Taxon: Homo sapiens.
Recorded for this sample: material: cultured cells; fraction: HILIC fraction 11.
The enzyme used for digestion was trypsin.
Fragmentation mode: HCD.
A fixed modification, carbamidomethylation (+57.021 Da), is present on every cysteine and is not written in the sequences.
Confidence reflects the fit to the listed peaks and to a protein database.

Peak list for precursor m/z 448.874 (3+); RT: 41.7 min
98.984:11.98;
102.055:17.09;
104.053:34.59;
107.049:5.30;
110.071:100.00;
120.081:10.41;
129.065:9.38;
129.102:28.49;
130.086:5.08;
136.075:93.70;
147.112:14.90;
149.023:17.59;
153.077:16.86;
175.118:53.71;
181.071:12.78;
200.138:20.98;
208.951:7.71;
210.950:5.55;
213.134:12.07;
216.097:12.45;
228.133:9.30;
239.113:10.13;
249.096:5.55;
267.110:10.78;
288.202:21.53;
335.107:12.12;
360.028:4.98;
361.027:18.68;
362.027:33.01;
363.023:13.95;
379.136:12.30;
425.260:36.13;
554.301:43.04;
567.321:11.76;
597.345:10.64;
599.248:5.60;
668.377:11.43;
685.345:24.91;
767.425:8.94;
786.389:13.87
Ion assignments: 175.118 [y1], 288.202 [y2], 425.260 [y3], 213.134 [y3²⁺], 554.301 [y4], 685.345 [y5], 786.389 [y6], 181.071 [b1], 379.136 [b3-NH3], 153.077 [a1], 216.097 [int. TN], 239.113 [int. EH-CO], 249.096 [int. EH-H2O], 267.110 [int. EH], 102.055 [E immonium], 104.053 [M immonium], 110.071 [H immonium], 136.075 [Y immonium]
Candidates, best first:
1. [Carbamyl]-HTNYTMEHIR [99%]
PTMs: carbamylation on the N-terminus
Chemical formula: C56H85N19O18S
Measured neutral mass: 1343.600 Da
Order not fixed by the main ion series: T2-Y4